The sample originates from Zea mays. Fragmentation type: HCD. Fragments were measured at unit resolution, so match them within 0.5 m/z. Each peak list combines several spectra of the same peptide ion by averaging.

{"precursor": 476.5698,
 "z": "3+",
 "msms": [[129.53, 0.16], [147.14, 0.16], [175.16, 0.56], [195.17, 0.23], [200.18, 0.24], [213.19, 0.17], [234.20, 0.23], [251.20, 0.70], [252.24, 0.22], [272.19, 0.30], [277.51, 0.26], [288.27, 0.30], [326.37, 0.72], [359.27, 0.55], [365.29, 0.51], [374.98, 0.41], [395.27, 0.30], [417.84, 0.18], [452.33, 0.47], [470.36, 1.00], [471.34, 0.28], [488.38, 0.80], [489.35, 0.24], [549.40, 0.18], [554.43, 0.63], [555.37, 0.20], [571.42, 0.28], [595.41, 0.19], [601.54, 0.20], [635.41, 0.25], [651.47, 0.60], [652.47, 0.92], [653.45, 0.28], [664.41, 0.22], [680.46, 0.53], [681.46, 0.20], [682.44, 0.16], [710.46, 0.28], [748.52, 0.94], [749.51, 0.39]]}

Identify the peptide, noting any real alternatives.
  LHNLADEM[Oxidation]EALR - 0.99

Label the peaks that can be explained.
175.16: y(1)
251.20: b(2)
288.27: y(2)
359.27: y(3)
365.29: b(3)
488.38: y(4)
489.35: y(4)+i
549.40: b(5)
635.41: y(5)
664.41: b(6)

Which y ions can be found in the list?
y1, y2, y3, y4 and y5.